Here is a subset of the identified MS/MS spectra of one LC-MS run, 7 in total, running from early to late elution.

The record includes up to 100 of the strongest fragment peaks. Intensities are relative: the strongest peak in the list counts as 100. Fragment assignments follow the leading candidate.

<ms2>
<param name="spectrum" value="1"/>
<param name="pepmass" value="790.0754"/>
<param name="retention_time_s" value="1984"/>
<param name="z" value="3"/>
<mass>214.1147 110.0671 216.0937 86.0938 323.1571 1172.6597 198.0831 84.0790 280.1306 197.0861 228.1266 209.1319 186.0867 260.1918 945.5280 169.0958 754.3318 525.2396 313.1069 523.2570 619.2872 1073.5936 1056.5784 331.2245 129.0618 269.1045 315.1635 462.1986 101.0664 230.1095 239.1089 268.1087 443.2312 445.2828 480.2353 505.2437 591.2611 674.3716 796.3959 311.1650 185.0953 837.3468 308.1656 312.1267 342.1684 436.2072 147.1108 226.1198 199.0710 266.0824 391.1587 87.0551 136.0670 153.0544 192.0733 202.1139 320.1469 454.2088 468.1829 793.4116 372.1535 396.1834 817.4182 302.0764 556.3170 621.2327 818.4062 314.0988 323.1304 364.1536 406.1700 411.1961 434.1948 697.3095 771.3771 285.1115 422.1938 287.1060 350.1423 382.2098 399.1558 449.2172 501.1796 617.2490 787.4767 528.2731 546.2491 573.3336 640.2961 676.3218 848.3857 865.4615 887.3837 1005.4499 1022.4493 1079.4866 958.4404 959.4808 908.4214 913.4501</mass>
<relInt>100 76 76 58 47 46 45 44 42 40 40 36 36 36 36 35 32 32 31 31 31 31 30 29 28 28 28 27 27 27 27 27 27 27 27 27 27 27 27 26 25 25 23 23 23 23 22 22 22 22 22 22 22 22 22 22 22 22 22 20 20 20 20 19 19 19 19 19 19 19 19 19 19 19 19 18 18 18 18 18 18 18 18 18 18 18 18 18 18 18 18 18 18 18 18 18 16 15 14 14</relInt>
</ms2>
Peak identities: immonium K-NH3 84.0790, immonium L/I 86.0938, immonium N 87.0551, y1 147.1108, b2 214.1147, y2 260.1918, b3 315.1635, y3 331.2245, b4-H2O 411.1961, y4 445.2828, y5-NH3 556.3170, y5 573.3336, y6 674.3716, y7 787.4767, y9 945.5280, y10-NH3 1056.5784, y10 1073.5936, y11 1172.6597
Top hit: VNTNINAM[Oxidation]NAHVQSALTQNALK [99%]
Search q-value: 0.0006
From protein: Flagellin A (flaA, P0A0S1)
Position in protein: 5-26

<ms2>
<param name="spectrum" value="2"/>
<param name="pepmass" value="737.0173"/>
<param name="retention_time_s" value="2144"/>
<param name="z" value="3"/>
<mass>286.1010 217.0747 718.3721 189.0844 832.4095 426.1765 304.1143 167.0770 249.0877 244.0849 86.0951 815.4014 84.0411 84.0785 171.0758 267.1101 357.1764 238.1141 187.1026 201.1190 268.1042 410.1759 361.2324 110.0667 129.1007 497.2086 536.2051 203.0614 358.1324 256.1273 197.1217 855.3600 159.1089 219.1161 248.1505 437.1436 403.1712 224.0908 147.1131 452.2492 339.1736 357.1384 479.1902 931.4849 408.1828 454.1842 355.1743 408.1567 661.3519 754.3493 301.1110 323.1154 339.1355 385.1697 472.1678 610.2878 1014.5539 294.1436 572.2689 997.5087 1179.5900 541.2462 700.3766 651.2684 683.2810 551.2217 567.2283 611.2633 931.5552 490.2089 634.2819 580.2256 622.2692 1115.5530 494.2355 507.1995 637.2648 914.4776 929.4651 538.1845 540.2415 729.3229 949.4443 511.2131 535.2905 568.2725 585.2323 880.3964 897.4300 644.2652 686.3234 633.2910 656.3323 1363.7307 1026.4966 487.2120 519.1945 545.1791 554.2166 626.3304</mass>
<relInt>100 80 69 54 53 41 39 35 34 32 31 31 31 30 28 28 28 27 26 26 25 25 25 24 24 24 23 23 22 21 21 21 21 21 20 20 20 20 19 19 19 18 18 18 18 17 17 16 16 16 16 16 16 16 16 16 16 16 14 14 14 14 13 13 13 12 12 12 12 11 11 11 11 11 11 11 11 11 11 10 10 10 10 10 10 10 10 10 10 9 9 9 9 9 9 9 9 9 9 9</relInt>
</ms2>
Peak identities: immonium L/I 86.0951, y1-H2O 129.1007, y1 147.1131, a2 189.0844, internal PSA 256.1273, b3-H2O 286.1010, b3 304.1143, internal SDGP 357.1384, internal QDL 357.1764, b4-H2O 385.1697, b5 490.2089, y6 661.3519, y7 718.3721, y8 832.4095, y9 931.4849
Top hit: TDSVSDGPSALTM[Oxidation]VNGGQDLTK [90%]
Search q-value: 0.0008
From protein: Flagellin (AA973_03590, A0A1A9HAX2)
Position in protein: 311-332

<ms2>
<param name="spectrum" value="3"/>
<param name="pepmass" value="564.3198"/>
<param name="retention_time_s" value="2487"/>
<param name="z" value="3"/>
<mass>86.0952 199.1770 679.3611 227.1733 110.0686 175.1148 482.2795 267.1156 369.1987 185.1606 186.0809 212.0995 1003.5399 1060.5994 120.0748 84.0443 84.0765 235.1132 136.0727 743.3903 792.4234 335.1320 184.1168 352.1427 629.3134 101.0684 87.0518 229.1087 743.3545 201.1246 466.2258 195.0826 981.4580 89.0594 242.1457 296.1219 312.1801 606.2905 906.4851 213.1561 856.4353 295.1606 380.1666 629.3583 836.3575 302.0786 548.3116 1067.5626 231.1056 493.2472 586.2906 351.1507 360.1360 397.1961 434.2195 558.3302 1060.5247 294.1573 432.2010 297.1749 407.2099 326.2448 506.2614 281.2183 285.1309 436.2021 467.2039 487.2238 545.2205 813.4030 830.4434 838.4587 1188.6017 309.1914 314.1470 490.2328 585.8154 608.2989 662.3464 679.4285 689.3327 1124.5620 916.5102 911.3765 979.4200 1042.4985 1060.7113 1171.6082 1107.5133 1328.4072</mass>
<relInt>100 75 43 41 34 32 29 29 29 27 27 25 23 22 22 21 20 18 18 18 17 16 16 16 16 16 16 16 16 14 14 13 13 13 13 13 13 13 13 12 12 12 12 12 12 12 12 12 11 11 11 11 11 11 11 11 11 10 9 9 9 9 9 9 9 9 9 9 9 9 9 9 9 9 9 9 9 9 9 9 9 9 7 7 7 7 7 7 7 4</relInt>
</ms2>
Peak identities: immonium Q-NH3 84.0443, immonium L/I 86.0952, immonium H 110.0686, a2 199.1770, b2 227.1733, y2 312.1801, b3 326.2448, y3 369.1987, y4 482.2795, y5 629.3134, y6-CH4SO 679.3611, y6 743.3545, y7 856.4353, y8-CH4SO 906.4851, y9-CH4SO 1003.5399, y9 1067.5626, y10 1124.5620
Top hit: ILVIQGPNLNM[Oxidation]LGHR [99%]
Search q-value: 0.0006
From protein: 3-dehydroquinate dehydratase (aroQ, Q48255)
Position in protein: 3-17

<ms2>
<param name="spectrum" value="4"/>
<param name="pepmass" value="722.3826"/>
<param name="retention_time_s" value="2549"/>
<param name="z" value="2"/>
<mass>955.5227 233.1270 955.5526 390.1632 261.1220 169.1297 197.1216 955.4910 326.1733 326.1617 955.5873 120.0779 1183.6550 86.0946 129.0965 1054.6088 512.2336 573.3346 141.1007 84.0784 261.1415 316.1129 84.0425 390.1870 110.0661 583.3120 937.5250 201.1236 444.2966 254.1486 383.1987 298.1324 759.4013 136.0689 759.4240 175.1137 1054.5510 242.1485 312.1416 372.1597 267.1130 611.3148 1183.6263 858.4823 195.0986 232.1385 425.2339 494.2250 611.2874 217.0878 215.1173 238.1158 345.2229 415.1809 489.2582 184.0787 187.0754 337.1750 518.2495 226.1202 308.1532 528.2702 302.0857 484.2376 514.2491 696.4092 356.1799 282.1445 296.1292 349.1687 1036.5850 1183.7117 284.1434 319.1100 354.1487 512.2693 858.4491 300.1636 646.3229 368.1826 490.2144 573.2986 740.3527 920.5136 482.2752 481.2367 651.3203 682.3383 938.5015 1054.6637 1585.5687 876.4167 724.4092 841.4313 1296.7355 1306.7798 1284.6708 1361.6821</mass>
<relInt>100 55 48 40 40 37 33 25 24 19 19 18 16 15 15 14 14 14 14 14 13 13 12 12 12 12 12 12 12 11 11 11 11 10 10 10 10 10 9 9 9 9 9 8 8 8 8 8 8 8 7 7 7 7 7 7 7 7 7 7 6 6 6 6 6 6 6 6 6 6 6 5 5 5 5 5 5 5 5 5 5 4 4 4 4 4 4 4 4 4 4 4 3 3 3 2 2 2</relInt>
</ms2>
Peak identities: immonium L/I 86.0946, y2-NH3 215.1173, y2 232.1385, internal PVG 254.1486, b2 261.1220, internal GEE 316.1129, b3-CH4SO 326.1733, y3 345.2229, b3-H2O 372.1597, b3 390.1632, internal VGEE 415.1809, y4 444.2966, internal PVGEE 512.2336, y5 573.3346, y11-H2O^2 583.3120, y7 759.4013, y8-NH3 841.4313, y8 858.4823, y9-H2O 937.5250, y9-NH3 938.5015, y9 955.5227, y10-H2O 1036.5850, y10 1054.6088, y11 1183.6263, y12 1296.7355
Top hit: M[Oxidation]IEVPVGEEVLGR [99%]
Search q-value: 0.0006
From protein: ATP synthase subunit beta (atpD, P55988)
Position in protein: 80-92

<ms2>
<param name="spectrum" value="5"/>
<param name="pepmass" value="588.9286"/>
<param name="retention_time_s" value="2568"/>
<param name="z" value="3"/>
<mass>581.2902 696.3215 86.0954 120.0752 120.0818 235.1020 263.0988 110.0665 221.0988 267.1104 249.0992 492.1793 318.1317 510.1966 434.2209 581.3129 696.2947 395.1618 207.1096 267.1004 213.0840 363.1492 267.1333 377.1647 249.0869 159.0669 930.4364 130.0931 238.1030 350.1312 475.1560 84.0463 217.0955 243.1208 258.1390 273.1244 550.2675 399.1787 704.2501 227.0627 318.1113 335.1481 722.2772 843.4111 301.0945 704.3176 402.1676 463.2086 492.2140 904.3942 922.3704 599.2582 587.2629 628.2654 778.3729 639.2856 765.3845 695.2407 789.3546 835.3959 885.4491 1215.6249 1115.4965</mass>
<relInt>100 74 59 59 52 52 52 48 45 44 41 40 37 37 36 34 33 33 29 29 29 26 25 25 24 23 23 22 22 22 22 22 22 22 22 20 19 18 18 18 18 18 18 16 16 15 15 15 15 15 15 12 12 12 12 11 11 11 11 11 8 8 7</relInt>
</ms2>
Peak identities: immonium E-H2O 84.0463, immonium L/I 86.0954, immonium F 120.0818, b2-H2O 249.0992, b2 267.1104, y2 335.1481, y3 434.2209, b4 510.1966, y4 581.2902, y5 696.3215, b6 722.2772
Top hit: EHQDPDLSFDFVC[Carbamidomethyl]R [99%]
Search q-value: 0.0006
From protein: Fumarate reductase iron-sulfur subunit (frdB, O06914)
Position in protein: 48-61

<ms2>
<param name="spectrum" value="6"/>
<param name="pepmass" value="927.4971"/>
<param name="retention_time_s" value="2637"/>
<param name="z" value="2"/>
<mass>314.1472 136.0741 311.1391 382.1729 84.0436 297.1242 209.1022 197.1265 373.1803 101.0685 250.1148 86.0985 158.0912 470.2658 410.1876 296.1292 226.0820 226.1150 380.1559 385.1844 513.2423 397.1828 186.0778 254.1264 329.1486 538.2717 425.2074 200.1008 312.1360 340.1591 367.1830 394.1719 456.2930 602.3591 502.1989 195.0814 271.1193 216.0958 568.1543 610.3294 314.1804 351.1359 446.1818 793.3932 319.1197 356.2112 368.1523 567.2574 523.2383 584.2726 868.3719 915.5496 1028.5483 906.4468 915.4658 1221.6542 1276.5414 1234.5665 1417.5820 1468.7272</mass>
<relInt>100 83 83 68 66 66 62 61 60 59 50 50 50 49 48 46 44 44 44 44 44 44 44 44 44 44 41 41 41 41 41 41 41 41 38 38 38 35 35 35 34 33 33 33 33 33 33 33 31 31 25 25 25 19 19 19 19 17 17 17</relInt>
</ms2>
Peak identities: immonium E-H2O 84.0436, immonium L/I 86.0985, a2 158.0912, b3-NH3 297.1242, b3 314.1472, b4-NH3 368.1523, b4 385.1844, b5 513.2423, b6-NH3 567.2574, b6 584.2726, y5 602.3591
Top hit: NAQAQAEILNQAEQVVK [90%]
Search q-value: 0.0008

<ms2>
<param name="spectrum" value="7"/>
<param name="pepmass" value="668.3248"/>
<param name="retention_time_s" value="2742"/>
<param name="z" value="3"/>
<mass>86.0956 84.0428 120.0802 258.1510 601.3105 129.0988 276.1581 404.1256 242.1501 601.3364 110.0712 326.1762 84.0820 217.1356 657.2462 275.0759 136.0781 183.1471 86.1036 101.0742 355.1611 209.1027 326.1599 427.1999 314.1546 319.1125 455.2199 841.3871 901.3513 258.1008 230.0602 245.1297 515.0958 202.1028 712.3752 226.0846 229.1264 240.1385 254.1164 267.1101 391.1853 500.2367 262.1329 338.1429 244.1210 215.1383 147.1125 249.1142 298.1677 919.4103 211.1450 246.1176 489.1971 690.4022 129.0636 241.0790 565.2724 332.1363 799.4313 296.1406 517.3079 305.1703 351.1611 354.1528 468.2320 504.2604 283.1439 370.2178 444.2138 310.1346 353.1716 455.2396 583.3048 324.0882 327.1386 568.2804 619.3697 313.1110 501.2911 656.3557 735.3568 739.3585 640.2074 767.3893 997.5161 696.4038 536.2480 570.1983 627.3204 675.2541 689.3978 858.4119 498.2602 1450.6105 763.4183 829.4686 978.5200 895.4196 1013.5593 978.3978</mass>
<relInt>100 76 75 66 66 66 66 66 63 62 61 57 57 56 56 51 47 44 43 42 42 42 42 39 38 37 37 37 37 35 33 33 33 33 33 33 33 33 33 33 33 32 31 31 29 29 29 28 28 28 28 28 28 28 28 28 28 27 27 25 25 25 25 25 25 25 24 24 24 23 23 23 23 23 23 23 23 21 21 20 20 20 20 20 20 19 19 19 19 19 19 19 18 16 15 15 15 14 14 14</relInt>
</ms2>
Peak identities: immonium E-H2O 84.0428, immonium L/I 86.0956, immonium F 120.0802, y1 147.1125, y4-NH3^2 244.1210, b2 275.0759, y2 276.1581, internal QEP 355.1611, y3 391.1853, b3 404.1256, y4 504.2604, b5-H2O 570.1983, y5-H2O 583.3048, y5 601.3105, y11-NH3^2 656.3557, y7-NH3 841.3871, y7 858.4119, b8-H2O 901.3513
Top hit: C[Carbamidomethyl]NEPSSPFLIQEPLDEK [99%]
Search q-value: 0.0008
From protein: Beta sliding clamp (dnaN, Q9ZLX4)
Position in protein: 341-357

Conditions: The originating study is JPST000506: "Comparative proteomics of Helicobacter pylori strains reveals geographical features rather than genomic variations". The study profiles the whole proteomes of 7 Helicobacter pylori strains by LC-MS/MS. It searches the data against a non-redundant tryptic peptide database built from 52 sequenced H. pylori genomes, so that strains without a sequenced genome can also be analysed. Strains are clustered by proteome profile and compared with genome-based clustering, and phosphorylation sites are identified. The sample: organism: Helicobacter pylori. Proteolysis: trypsin.